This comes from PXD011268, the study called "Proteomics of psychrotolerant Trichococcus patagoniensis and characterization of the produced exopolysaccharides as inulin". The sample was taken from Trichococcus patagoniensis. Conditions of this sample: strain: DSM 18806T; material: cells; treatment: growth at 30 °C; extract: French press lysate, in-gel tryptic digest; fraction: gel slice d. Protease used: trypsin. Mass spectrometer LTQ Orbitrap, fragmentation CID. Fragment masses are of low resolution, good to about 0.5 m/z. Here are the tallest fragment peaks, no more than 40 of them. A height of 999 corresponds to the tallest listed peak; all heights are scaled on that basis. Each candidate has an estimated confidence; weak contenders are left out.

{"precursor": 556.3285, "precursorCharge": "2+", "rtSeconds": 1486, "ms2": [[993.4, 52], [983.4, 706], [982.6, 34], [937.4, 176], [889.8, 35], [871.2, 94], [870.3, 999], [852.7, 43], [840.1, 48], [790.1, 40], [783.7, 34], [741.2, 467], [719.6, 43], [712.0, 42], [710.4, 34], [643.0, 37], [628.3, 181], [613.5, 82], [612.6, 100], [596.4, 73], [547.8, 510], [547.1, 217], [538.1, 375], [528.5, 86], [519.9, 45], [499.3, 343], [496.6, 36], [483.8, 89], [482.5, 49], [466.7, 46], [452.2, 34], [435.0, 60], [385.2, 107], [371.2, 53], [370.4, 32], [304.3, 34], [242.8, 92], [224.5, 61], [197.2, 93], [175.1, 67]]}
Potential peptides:
#1 KIELENPIR: 99%
Molecular formula: C49H86N14O15
Calculated mass: 1110.6397 Da
Share of listed intensity explained: 63%
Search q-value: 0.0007
From protein: Large ribosomal subunit protein bL9 (rplI, A0A2T5III4)
Protein positions: 115-123
Precursor neutral mass: 1110.642 Da
Residues the ladder does not order: P7-I8
Peak annotations:
870.3: y7
983.4: y8
741.2: y6
499.3: y4
547.1: prec-H2O^2
628.3: y5
937.4: b8
385.2: y3
871.2: y7+i
242.8: b4^2
596.4: b5-NH3
175.1: y1
371.2: b3
710.4: b6-NH3